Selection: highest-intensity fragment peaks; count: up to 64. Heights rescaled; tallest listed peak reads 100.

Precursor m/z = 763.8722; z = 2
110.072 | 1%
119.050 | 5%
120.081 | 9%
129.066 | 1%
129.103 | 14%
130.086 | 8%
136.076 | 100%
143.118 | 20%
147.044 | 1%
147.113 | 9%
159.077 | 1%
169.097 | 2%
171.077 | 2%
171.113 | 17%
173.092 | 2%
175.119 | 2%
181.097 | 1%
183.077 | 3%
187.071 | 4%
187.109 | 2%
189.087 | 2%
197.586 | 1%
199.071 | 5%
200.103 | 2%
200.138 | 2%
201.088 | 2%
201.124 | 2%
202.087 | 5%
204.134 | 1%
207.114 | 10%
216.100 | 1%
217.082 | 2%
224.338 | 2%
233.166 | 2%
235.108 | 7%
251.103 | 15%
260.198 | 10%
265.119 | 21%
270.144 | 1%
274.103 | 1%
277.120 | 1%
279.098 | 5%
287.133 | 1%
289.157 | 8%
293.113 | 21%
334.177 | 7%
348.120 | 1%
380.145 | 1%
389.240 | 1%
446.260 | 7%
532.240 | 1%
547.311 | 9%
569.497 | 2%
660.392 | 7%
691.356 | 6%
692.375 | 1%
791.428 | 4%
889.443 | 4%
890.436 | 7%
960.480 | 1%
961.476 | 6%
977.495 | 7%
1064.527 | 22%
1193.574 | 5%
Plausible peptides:
#1 VAYESGEMLTGELK [firm]
Formula: C66H107N15O24S | Theoretical neutral mass: 1525.7334 Da | Intensity explained: 74% | Backbone bonds with an ion: 11 of 13 | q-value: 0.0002 | Source protein: Tryptophan--tRNA ligase, cytoplasmic (SMACR_06611, A0A8S8ZID7) | Location: 377-390 | Organism: Sordaria macrospora
Ion assignments: y1 at 147.11, y2 at 260.20, y3 at 389.24, y4 at 446.26, y5 at 547.31, y6 at 660.39, y7 at 791.43, y9 at 977.50, y10 at 1064.53, y11 at 1193.57, b2 at 171.11, b3 at 334.18, y1-H2O at 129.10, y1-NH3 at 130.09, y9-NH3 at 960.48, b5-H2O at 532.24, a2 at 143.12, int TG at 159.08, int GE at 187.07, int ES-CO at 189.09, int ES-H2O at 199.07, int AY-CO at 207.11, int ES at 217.08, int AY at 235.11, int YE-CO at 265.12, int ESG at 274.10, int YE at 293.11, int YES at 380.15, Y immonium at 136.08

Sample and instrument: Taxon: Sordaria macrospora. The sample: material: mycelium, biotin affinity-enriched proteins; medium: Biomalt maize medium. The proteins were cleaved with trypsin. The experiment used Q Exactive HF as its mass spectrometer. Note that fragments of known charge are reported as if singly charged.